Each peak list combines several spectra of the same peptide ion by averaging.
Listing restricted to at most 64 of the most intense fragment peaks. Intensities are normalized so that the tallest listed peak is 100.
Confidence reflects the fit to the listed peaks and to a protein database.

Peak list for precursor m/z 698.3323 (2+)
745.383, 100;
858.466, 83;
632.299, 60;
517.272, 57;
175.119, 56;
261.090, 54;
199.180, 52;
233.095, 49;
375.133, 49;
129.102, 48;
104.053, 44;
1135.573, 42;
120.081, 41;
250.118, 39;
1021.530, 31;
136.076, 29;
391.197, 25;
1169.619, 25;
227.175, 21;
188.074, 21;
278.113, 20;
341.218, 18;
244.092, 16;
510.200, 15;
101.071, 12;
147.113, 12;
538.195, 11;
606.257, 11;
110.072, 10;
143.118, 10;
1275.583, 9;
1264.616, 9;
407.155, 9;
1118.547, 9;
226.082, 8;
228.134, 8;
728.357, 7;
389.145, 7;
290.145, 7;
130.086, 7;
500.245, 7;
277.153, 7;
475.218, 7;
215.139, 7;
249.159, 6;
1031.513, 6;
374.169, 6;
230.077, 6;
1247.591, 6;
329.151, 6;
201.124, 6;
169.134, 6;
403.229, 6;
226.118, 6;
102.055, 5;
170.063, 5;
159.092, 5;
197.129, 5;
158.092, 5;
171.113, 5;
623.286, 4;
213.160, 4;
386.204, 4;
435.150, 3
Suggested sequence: MENYLIDNLDR
Match confidence: firm, 99%
PTMs: none
Calculated mass: 1394.6500 Da
Intensity explained: 76%
From protein: Regulatory protein AsnC (asnC, P0ACI6)
Location: 1-11
Protein's organism: Escherichia coli
Residues the ladder does not order: none
Ion assignments: 102.055 (Imm-E) | 104.053 (Imm-M) | 136.076 (Imm-Y) | 158.092 (y1-NH3) | 175.119 (y1) | 199.180 (LI-CO internal) | 226.082 (EN-H2O internal) | 227.175 (LI internal) | 228.134 (NL internal) | 230.077 (DN internal) | 233.095 (a2) | 244.092 (EN internal) | 249.159 (YL-CO internal) | 250.118 (NY-CO internal) | 261.090 (b2) | 277.153 (YL internal) | 278.113 (NY internal) | 290.145 (y2) | 375.133 (b3) | 386.204 (y3-NH3) | 389.145 (ENY-H2O internal) | 391.197 (NYL internal) | 403.229 (y3) | 407.155 (ENY internal) | 500.245 (y4-NH3) | 510.200 (a4) | 517.272 (y4) | 538.195 (b4) | 632.299 (y5) | 728.357 (y6-NH3) | 745.383 (y6) | 858.466 (y7) | 1021.530 (y8) | 1118.547 (y9-NH3) | 1135.573 (y9) | 1247.591 (y10-NH3) | 1264.616 (y10)

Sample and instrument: The sample comes from Escherichia coli. Dissociation method: HCD.